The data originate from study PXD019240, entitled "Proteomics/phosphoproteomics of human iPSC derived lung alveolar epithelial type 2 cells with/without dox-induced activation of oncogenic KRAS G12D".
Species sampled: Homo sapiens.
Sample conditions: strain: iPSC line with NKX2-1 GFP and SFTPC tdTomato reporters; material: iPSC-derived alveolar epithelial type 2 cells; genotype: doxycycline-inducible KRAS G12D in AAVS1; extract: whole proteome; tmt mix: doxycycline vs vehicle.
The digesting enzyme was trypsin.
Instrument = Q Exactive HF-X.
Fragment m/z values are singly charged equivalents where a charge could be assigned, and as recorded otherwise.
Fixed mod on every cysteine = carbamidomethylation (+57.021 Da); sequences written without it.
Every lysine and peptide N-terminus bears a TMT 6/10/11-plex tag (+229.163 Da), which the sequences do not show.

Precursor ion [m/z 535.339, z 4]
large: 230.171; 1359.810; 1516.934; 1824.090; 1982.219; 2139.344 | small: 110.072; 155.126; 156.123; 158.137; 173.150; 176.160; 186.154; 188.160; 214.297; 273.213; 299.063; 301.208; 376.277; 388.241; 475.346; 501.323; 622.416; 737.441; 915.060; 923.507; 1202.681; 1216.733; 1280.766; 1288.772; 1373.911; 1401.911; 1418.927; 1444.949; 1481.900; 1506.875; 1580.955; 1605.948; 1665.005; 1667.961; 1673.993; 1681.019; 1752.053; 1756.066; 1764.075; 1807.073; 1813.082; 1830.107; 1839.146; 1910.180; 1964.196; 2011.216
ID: ASIKKGEDFVK, 0.99
Molecular formula: C87[13C]16H172N18[15N]4O25
Monoisotopic mass: 2137.3282 Da
Explained intensity: 20%
Backbone bonds with an ion: 9 of 10
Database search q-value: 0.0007
Source protein: Malate dehydrogenase, mitochondrial (MDH2, P40926)
Location: 325-335
Protein's organism: Homo sapiens
Precursor neutral mass: 2137.327 Da
Order not shown by the fragments: G6-E7
Annotated peaks: 376.277 y1, 475.346 y2, 622.416 y3, 737.441 y4, 923.507 y6, 1280.766 y7, 301.208 b1, 388.241 b2, 501.323 b3, 1401.911 b7, 1516.934 b8, 273.213 a1, 1373.911 a7, 230.171 whole tag